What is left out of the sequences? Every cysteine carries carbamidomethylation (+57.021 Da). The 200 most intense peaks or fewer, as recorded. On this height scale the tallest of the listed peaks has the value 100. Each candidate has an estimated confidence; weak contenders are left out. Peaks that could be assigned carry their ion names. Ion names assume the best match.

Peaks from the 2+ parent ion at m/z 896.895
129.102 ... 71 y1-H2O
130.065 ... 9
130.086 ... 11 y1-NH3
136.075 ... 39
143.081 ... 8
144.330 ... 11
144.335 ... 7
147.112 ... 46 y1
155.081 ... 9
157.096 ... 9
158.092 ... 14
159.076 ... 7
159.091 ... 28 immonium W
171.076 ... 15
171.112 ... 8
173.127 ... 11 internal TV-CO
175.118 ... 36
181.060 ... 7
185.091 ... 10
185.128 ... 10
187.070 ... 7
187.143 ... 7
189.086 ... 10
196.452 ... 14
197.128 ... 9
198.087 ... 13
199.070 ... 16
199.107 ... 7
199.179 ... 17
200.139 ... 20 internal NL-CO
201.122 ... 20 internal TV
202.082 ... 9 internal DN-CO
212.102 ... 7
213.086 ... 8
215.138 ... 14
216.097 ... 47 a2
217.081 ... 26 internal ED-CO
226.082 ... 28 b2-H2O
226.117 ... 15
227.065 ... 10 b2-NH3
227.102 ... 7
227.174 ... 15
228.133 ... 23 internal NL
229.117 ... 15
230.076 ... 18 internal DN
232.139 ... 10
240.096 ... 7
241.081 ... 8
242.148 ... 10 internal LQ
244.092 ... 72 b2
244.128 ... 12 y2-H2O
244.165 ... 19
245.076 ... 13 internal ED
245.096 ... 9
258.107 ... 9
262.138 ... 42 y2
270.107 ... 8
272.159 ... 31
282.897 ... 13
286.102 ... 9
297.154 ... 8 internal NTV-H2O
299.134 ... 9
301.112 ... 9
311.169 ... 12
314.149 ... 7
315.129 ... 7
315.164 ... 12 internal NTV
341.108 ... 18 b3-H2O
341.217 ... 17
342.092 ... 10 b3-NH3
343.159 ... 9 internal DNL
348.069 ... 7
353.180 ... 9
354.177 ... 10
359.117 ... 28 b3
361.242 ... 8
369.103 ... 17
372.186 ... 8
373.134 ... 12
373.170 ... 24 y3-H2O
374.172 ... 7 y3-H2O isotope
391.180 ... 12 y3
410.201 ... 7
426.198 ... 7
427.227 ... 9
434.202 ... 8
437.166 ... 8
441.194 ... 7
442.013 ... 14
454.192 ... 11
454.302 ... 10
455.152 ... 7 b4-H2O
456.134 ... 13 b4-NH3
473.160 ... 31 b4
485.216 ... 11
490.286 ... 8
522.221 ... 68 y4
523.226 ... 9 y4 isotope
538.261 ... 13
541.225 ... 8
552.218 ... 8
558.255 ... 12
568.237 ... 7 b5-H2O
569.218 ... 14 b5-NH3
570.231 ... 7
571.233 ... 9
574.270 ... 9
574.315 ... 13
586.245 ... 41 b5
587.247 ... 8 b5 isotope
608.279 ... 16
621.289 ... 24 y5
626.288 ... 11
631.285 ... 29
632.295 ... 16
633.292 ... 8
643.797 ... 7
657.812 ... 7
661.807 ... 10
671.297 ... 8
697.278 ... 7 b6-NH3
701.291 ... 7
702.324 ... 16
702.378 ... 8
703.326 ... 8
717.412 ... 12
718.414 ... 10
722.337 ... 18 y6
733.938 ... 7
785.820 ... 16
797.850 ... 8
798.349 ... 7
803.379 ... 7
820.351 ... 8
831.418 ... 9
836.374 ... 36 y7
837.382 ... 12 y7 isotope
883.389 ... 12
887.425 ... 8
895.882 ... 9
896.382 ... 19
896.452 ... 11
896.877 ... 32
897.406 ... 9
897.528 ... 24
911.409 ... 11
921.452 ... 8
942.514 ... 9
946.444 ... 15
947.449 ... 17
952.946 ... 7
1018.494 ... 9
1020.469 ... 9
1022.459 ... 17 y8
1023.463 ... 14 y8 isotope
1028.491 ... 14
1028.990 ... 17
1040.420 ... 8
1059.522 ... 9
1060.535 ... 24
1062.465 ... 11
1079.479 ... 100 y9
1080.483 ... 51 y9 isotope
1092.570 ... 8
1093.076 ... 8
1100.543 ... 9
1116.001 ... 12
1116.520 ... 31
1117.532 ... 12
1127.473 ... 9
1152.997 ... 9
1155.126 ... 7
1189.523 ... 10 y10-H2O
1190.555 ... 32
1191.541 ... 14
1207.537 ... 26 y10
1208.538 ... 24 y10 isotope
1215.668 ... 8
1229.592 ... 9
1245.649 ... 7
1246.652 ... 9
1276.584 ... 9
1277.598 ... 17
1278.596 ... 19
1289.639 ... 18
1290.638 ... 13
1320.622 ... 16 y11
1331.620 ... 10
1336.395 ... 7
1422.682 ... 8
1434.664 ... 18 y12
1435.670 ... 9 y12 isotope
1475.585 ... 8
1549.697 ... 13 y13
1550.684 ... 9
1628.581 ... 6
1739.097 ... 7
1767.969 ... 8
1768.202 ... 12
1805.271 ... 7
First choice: NEDNLQGWNTVMEDK
Match probability: 0.99
Modified residues: none
Molecular formula: C74H113N21O29S
Monoisotopic mass: 1791.7734 Da

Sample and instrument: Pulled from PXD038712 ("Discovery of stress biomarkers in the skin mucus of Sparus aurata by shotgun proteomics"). Biological source: Sparus aurata. Sample details: material: skin mucus; treatment: hypoxia. The protease here was trypsin. Instrument used: Q Exactive.